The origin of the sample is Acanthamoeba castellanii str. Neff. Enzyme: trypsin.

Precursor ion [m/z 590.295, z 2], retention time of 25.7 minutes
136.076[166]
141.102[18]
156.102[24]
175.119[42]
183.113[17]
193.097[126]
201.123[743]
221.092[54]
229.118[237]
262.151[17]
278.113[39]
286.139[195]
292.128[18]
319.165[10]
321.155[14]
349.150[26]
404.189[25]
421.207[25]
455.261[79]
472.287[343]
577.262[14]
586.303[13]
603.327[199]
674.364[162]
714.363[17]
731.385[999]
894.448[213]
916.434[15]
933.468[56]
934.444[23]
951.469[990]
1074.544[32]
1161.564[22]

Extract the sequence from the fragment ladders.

Precursor record: m/z 590.295 | charge 2+ | neutral mass 1178.575 Da.

y series, C-terminal residue first, counted from water plus a proton (19.018):
y1 175.119: +156.101 = R
y2 262.151: +87.032 = S
y4 472.287: +210.136 = tentatively L/I + P, order unknown
y5 603.327: +131.040 = M
y6 674.364: +71.037 = A
y7 731.385: +57.021 = G
y8 894.448: +163.063 = Y
y9 951.469: +57.021 = G
Between the last y ion and the whole peptide (MH+): 228.11 = tentatively D + L/I, or E + V, order unknown

b ions read from the N-terminal end; the starting point is a proton (1.007):
b2 229.118: +228.111 = tentatively D + L/I, or E + V, or M + P, order unknown
b3 286.139: +57.021 = G
b(n) 577.262: +291.123 = tentatively Q + Y, order unknown

Combined: {228.111}GYGAM{210.136}SR. These steps give only the mass of each gap.

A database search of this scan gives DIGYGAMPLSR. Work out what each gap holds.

The gap of 228.111 is DI, calculated 228.111.
The gap of 210.136 is PL, calculated 210.137.
Its calculated mass is 1178.575 Da, and the precursor gives 1178.575.

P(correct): 0.99
What each peak is:
imm Y: 136.076
y1: 175.119
internal GY-CO: 193.097
a2: 201.123
internal GY: 221.092
b2: 229.118
y2: 262.151
internal GYG: 278.113
b3: 286.139
internal YGA: 292.128
internal GYGA: 349.150
y4-NH3: 455.261
y4: 472.287
b6: 577.262
y5-NH3: 586.303
y5: 603.327
y6: 674.364
y7-NH3: 714.363
y7: 731.385
y8: 894.448
y9-NH3: 934.444
y9: 951.469